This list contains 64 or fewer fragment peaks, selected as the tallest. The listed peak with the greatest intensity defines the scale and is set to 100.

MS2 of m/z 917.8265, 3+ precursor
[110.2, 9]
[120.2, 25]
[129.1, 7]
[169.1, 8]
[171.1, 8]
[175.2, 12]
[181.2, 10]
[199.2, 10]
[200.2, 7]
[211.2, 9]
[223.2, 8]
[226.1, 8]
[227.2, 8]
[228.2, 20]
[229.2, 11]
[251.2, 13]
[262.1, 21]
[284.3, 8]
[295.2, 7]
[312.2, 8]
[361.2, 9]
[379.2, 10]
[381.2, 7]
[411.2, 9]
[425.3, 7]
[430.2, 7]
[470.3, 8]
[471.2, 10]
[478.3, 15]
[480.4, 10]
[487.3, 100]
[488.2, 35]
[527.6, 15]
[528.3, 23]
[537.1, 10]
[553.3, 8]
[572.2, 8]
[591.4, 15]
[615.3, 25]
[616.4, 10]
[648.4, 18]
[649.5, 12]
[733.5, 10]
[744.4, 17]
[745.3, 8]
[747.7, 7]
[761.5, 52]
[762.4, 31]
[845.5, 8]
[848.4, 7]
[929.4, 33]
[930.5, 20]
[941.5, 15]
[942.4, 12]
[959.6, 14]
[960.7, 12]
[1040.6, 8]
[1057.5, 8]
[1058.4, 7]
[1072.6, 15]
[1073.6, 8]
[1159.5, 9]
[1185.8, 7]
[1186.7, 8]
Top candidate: HLQVLGLPTILFFNTQGQEQPQSR
Match probability: 0.99
Other contenders: -
Modifications: none; Chemical formula: C124H195N35O36; Residues whose order the peaks leave open: H1-L2, F12-T15, G17-Q18, P21-Q22
Peak labels: 175.2 [y1], 262.1 [y2], 487.3 [y4], 615.3 [y5], 744.4 [y6], 929.4 [y8], 1057.5 [y9], 251.2 [b2], 379.2 [b3], 478.3 [b4], 591.4 [b5], 648.4 [b6], 761.5 [b7], 381.2 [b7 2+], 430.2 [b8 2+], 959.6 [b9], 480.4 [b9 2+], 1072.6 [b10], 537.1 [b10 2+], 1185.8 [b11], 848.4 [b15 2+], 470.3 [y4-NH3], 1040.6 [y9-NH3], 361.2 [b3-H2O], 941.5 [b9-H2O], 223.2 [a2], 733.5 [a7], 110.2 [immonium H], 120.2 [immonium F], 488.2 [y4 13C], 616.4 [y5 13C], 745.3 [y6 13C], 762.4 [b7 13C], 930.5 [y8 13C], 1058.4 [y9 13C], 1073.6 [b10 13C]

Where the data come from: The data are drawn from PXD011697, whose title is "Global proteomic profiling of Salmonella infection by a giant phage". Organism(s): Salmonella phage SPN3US. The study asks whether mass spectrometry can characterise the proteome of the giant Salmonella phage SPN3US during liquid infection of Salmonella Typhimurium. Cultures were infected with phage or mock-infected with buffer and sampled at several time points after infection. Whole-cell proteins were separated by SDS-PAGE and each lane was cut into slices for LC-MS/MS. Recorded for this sample: material: cells; medium: M9CA medium with glucose. Cleaved with trypsin. Mass spectrometer used: Orbitrap Fusion Lumos. Low-resolution MS/MS; allow 0.5 m/z on fragment masses.